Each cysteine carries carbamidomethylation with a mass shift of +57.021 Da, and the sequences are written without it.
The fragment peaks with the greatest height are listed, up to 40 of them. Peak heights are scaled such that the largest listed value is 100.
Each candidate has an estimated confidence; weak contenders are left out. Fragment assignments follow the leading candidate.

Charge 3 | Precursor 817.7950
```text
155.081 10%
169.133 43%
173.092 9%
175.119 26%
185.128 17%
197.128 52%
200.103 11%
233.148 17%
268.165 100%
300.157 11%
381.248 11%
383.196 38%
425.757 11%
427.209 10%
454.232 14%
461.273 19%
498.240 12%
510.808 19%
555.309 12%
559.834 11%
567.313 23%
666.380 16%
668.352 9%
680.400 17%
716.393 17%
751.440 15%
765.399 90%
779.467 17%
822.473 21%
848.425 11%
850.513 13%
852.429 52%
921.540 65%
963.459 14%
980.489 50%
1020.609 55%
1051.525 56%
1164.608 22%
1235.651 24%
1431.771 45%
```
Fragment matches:
internal PG 155.08
a2 169.13
y1 175.12
internal AL 185.13
b2 197.13
internal AQ 200.10
internal PGI 268.17
internal IDA 300.16
internal PVAL 381.25
y3 427.21
internal PGIDA 454.23
y4 498.24
internal PGIDAL 567.31
b7 666.38
y6 668.35
y14++ 716.39
y7 765.40
b8 779.47
b9 850.51
y8 852.43
b10 921.54
y9-NH3 963.46
y9 980.49
b11 1020.61
y10 1051.53
y11 1164.61
y12 1235.65
y14 1431.77
Suggested sequence: VPGIDALIAAVPVALAQSPGLAHDR
Assignment confidence: 98%
Modifications: none
Share of listed intensity explained: 82%
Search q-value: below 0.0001
Taxon: Ruegeria pomeroyi
Order not shown by the fragments: V1-P2, G3-L7, P12-V13, G20-L21, H23-D24

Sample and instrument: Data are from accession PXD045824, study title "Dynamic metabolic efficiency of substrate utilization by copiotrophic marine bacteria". The study's record names Alteromonas macleodii and Ruegeria pomeroyi DSS-3. Sample details: strain: DSS-3; material: cells; medium: acetate. Protein digestion was performed with trypsin. The measurements were made on Orbitrap Fusion.